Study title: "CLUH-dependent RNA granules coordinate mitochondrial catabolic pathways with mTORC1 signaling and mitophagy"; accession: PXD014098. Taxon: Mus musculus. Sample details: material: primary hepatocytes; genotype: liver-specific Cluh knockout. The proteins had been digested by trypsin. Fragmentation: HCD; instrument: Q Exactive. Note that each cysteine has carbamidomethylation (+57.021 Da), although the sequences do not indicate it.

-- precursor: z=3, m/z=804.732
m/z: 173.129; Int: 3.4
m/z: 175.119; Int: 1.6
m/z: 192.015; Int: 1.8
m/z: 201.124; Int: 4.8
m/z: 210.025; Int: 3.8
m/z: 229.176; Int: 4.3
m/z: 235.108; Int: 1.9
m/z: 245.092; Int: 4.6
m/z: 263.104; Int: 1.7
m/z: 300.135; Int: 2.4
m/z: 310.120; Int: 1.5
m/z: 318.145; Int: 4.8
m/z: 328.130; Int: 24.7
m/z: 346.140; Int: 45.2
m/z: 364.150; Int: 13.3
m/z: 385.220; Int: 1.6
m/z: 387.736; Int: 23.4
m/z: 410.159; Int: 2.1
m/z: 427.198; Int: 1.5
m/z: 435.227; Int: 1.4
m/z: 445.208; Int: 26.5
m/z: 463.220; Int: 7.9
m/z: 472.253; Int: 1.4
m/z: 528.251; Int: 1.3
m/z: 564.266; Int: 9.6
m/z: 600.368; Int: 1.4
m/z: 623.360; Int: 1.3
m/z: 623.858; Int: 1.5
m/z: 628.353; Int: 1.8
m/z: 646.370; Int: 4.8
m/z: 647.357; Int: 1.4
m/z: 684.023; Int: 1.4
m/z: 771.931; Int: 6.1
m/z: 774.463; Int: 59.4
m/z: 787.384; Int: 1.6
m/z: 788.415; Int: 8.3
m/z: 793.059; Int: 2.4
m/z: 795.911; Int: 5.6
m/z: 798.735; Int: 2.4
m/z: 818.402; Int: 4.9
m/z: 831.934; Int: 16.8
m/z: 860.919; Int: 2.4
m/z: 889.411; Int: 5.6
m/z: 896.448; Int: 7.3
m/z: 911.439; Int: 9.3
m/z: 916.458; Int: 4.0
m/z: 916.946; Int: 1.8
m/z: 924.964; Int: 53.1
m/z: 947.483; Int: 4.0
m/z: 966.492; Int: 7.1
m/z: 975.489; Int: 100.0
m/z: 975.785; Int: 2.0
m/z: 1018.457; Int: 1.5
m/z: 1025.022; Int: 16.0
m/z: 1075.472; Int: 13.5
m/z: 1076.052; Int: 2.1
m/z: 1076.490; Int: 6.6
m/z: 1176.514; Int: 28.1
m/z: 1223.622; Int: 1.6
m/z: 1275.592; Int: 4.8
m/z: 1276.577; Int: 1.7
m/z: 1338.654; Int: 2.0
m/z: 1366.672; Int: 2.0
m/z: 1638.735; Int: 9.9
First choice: (fo)-FSTVTGESGSADTVRDPRGFAVK
Est. probability: 40%
Other candidates: none in contention
Neutral mass: 2411.174 Da
Assigned peaks:
173.129	int(TV-CO)
201.124	int(TV)
235.108	a2
245.092	b2-H2O
263.104	b2
346.140	b3-H2O
364.150	b3
387.736	y7²⁺
435.227	a4
445.208	b4-H2O
463.220	b4
472.253	int(DTVR)
564.266	b5
623.360	y11²⁺
623.858	y11²⁺ 13C
628.353	int(PRGFAV)
774.463	y7
788.415	y15²⁺
798.735	precursor-H2O³⁺
831.934	y16²⁺
896.448	y17²⁺
916.458	y18-NH3²⁺
924.964	y18²⁺
966.492	y19-H2O²⁺
975.489	y19²⁺
1025.022	y20²⁺
1638.735	b16